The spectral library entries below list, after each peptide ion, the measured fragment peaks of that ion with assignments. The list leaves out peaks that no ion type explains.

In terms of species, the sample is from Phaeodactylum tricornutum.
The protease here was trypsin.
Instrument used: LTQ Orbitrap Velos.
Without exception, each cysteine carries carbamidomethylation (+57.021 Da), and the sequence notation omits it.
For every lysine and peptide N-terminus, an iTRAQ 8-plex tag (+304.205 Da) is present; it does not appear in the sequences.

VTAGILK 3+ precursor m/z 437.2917
(451.315,1000) = y1+
(633.383,841) = b4+
(564.398,456) = y2+
(505.325,446) = b2+
(746.467,264) = b5+
(101.071,201) = internal-AG-CO
(677.482,182) = y3+
(487.316,114) = b2-H2O+
(305.208,99) = tag ion
(605.389,81) = a4+
(282.703,80) = y2++
(477.331,80) = a2+
(242.150,44) = internal-AGI
(718.472,38) = a5+
(129.065,32) = internal-AG
(615.374,21) = b4-H2O+
Assignment confidence: 85%

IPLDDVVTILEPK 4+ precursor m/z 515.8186
(548.367,1000) = y2+
(418.294,871) = b1+
(274.687,573) = y2++
(451.315,351) = y1+
(305.209,198) = tag ion
(677.408,146) = y3+
(858.485,131) = b5+
(441.197,111) = internal-PLDD
(790.492,105) = y4+
(957.554,95) = b6+
(102.055,68) = immonium E
(390.295,59) = a1+
(326.170,58) = internal-PLD
(639.330,56) = internal-PLDDVV
(215.139,55) = internal-TI
(243.134,55) = internal-LE
(330.201,39) = y3-H2O++
(183.113,36) = internal-VT-H2O
(187.144,35) = internal-TI-CO
(1056.608,29) = b7+
(215.101,27) = internal-DV
(201.124,24) = internal-VT
(1004.627,24) = y6+
(530.355,23) = y2-H2O+
Assignment confidence: 99%

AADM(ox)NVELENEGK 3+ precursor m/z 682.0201
(508.337,1000) = y2+
(823.390,836) = b5+
(1051.501,669) = b7+
(751.421,499) = y4+
(709.346,389) = b4+
(562.312,384) = b3+
(376.247,356) = b1+
(880.463,315) = y5+
(637.379,302) = y3+
(922.458,282) = b6+
(993.547,251) = y6+
(1122.593,229) = y7+
(305.211,225) = tag ion
(447.285,210) = b2+
(451.316,199) = y1+
(1105.570,162) = y7-NH3+
(244.093,153) = internal-EN
(863.440,151) = y5-NH3+
(102.055,146) = immonium E
(243.134,144) = internal-EL
(987.499,138) = b7-CH4SO+
(215.139,122) = internal-EL-CO
(1164.584,116) = b8+
(759.394,105) = b5-CH4SO+
(226.082,99) = internal-EN-H2O
(619.370,95) = y3-H2O+
(734.395,91) = y4-NH3+
(858.464,83) = b6-CH4SO+
(976.522,82) = y6-NH3+
(862.453,77) = y5-H2O+
(1293.619,76) = b9+
(894.465,62) = a6+
Assignment confidence: 99%

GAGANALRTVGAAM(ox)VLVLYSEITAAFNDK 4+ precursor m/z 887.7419
(937.034,1000) = b17++
(993.576,660) = b18++
(827.454,637) = y4+
(898.491,637) = y5+
(830.957,554) = b15++
(1070.579,444) = y7+
(1183.651,415) = y8+
(969.527,393) = y6+
(781.424,382) = b14++
(680.381,366) = y3+
(451.315,287) = y1+
(1075.607,275) = b19++ M+1
(1183.146,219) = b21++
(136.076,206) = immonium Y
(1075.097,141) = b19++
(566.343,130) = y2+
(707.904,114) = b13++
(1174.142,113) = b21-H2O++
(1399.726,104) = y10+
(672.388,79) = b12++
(1312.714,72) = y9+
(1562.802,69) = y11+
(1118.616,64) = b20++
(746.407,64) = b6+
(1239.699,60) = b22++
(636.865,43) = b11++
(810.432,42) = y4-NH3+
(215.140,41) = internal-IT
Assignment confidence: 99%

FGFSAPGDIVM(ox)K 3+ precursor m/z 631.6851
(451.315,1000) = y1+
(814.437,775) = b5+
(270.108,729) = internal-PGD
(1083.536,691) = b8+
(598.350,542) = y2+
(534.352,407) = y2-CH4SO+
(226.119,386) = internal-APG
(305.209,331) = tag ion
(743.399,316) = b4+
(697.419,296) = y3+
(540.306,244) = y7++
(633.420,229) = y3-CH4SO+
(725.389,210) = b4-H2O+
(796.426,210) = b5-H2O+
(452.280,196) = b1+
(656.366,184) = b3+
(786.445,172) = a5+
(1196.620,160) = b9+
(509.299,156) = b2+
(383.192,144) = internal-PGDI
(349.213,127) = y3++
(299.679,123) = y2++
Assignment confidence: 99%